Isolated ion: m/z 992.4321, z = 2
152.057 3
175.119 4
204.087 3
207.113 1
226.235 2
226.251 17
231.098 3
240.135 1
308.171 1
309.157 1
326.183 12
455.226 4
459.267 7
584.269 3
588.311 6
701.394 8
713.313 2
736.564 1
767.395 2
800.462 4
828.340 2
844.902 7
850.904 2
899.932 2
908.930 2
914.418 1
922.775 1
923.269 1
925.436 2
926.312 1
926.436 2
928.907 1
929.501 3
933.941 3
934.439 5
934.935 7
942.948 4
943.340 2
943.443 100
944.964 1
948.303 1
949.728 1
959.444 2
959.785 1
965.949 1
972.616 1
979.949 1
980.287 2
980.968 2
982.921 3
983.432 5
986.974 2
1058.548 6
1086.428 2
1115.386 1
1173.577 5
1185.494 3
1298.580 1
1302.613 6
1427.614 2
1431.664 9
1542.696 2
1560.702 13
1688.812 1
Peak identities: y1 at 175.119; b3-H3PO4 at 326.183; b4-H3PO4 at 455.226; y4 at 459.267; b5-H3PO4 at 584.269; y5 at 588.311; y6 at 701.394; b6-H3PO4 at 713.313; y7 at 800.462; b7-H3PO4 at 828.340; y14²⁺ at 844.902; y15-H2O²⁺ at 899.932; y15²⁺ at 908.930; b7 at 926.312; y8 at 929.501; parent-H3PO4²⁺ at 943.443; parent-H2O²⁺ at 983.432; y9 at 1058.548; b9-H3PO4 at 1086.428; y10 at 1173.577; b10-H3PO4 at 1185.494; b11-H3PO4 at 1298.580; y11 at 1302.613; b12-H3PO4 at 1427.614; y12 at 1431.664; y13-H2O at 1542.696; y13 at 1560.702; y14 at 1688.812
Candidate peptides:
1) S(ph)QKEEEDEEVLEGNIR - firm
Molecular formula: C77H127N22O37P | Calculated mass: 1982.8470 Da | Precursor mass error: +1.3 ppm | Precursor neutral mass: 1982.850 Da | Order not shown by the fragments: G13-I15

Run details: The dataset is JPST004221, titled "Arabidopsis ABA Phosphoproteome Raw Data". Source organism: Arabidopsis thaliana. Sample conditions: strain: Col-0; genotype: wild type; material: shoot; treatment: abscisic acid (ABA); dose: 50 µM; time: 90 min; extract: phosphopeptide enrichment (HAMMOC). enzyme=trypsin. Instrument: Q Exactive; fragmentation: HCD.